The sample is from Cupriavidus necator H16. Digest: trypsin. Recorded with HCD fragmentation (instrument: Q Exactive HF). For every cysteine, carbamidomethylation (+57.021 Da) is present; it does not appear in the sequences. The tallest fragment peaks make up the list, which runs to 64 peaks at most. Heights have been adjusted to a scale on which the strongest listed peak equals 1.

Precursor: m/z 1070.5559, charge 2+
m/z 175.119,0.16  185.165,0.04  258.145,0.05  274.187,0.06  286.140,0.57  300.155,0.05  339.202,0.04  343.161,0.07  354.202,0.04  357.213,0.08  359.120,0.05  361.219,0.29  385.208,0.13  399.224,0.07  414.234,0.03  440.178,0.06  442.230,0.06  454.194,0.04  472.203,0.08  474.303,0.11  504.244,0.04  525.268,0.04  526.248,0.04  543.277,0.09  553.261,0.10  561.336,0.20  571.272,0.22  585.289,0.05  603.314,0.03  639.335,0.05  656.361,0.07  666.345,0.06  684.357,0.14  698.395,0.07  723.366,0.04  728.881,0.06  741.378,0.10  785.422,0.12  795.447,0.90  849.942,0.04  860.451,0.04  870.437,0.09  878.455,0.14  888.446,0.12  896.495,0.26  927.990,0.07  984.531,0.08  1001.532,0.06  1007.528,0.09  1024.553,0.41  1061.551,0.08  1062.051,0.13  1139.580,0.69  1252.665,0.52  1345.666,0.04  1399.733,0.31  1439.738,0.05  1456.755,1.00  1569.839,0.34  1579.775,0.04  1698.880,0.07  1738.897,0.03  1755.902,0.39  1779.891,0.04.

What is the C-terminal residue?
R (arginine).

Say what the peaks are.
175.119 (y1), 274.187 (y2), 361.219 (y3), 474.303 (y4), 561.336 (y5), 698.395 (y6), 795.447 (y7), 896.495 (y8), 1024.553 (y9), 1139.580 (y10), 1252.665 (y11), 1399.733 (y12), 1456.755 (y13), 728.881 (y13++), 1569.839 (y14), 785.422 (y14++), 1698.880 (y15), 849.942 (y15++), 1755.902 (y16), 878.455 (y16++), 927.990 (y17++), 984.531 (y18++), 286.140 (b3), 385.208 (b4), 442.230 (b5), 571.272 (b6), 684.357 (b7), 741.378 (b8), 888.446 (b9), 1001.532 (b10), 1345.666 (b13), 1579.775 (b15), 1779.891 (b17), 1007.528 (y9-NH3), 1439.738 (y13-NH3), 553.261 (b6-H2O), 666.345 (b7-H2O), 723.366 (b8-H2O), 870.437 (b9-H2O), 258.145 (a3), 357.213 (a4), 414.234 (a5), 543.277 (a6), 656.361 (a7), 860.451 (a9), 1061.551 (precursor-H2O++), 1062.051 (precursor-NH3++), 300.155 (GEL internal), 399.224 (LVGE internal), 504.244 (FIDQ internal)

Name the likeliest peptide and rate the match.
GDLVGELGFIDQTPHSLSVR
Estimated confidence: 99%

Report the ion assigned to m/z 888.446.
Ion: b9. m/z: 888.446. Corresponds to the first 9 residues (GDLVGELGF), charge 1+.

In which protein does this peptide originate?
Cyclic nucleotide-binding domain-containing protein (hoxI, Q79IN9), residues 85 to 104.